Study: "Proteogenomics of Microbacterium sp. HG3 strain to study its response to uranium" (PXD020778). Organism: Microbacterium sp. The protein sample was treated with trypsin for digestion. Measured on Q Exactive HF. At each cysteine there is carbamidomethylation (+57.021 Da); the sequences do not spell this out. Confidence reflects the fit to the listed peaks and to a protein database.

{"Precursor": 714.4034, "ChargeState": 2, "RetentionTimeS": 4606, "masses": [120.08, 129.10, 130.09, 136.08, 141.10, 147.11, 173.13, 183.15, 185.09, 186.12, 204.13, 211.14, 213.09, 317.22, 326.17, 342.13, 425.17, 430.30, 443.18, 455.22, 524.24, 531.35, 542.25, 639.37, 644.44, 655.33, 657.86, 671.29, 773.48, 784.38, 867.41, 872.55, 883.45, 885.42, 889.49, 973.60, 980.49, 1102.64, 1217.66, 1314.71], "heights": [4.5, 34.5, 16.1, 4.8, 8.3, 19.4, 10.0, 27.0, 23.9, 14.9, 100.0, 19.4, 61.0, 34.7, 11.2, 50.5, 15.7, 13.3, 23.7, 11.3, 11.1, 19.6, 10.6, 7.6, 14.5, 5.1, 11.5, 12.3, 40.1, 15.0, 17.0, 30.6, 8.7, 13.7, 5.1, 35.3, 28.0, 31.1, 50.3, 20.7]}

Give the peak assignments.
{"y1 +K": 147.11, "y2 +G": 204.13, "y3 +I": 317.22, "y4 +L": 430.30, "y5 +T": 531.35, "y6 +L": 644.44, "y7 +E": 773.48, "y8 +V": 872.55, "y9 +T": 973.60, "y10 +E": 1102.64, "y11 +D": 1217.66, "y12 +P": 1314.71, "y12^2+": 657.86, "b2 +IP": 211.14, "b3 +D": 326.17, "b4 +E": 455.22, "b6 +TV": 655.33, "b7 +E": 784.38, "y1-H2O": 129.10, "y1-NH3": 130.09, "y2-H2O": 186.12, "b9-H2O": 980.49, "a2": 183.15, "internal PD-CO": 185.09, "internal PD": 213.09, "internal PDE": 342.13, "internal PDET": 443.18, "internal PDETV": 542.25, "internal PDETVE": 671.29}

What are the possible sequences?
IPDETVELTLIGK
Match confidence: very high, 99%